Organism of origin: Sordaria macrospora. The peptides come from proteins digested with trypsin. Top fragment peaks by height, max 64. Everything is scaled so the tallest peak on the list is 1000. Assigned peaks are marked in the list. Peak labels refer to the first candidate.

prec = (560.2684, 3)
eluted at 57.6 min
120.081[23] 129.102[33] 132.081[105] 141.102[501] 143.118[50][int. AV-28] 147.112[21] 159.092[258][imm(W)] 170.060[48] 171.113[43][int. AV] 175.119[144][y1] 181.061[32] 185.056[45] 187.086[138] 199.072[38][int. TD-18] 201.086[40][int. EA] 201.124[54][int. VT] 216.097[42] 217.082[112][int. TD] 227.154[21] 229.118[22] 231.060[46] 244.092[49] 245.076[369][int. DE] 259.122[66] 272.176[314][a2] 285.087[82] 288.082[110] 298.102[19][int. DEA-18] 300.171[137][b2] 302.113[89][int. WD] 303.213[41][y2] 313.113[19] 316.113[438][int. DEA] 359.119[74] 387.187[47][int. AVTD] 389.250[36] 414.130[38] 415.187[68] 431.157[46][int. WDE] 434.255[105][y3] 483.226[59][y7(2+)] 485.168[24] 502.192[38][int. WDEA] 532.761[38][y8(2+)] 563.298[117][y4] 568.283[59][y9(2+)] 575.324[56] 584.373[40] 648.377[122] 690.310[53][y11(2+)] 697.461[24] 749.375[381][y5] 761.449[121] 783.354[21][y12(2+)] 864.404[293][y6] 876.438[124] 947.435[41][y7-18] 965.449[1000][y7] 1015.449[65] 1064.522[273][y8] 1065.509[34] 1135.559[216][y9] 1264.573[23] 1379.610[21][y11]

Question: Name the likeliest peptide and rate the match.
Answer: LWDEAVTDWEMKR 99%

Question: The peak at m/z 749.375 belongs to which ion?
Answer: The peak at m/z 749.375 is the ion y5, which here means the last 5 residues (WEMKR), charge 1+.

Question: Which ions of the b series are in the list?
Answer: b2.

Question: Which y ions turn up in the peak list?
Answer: y1, y2, y3, y4, y5, y6, y7, y8, y9, y11 and y12.

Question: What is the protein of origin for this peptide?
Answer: Glutamine synthetase (SMACR_05987, A0A8S8ZW67), residues 446 to 458.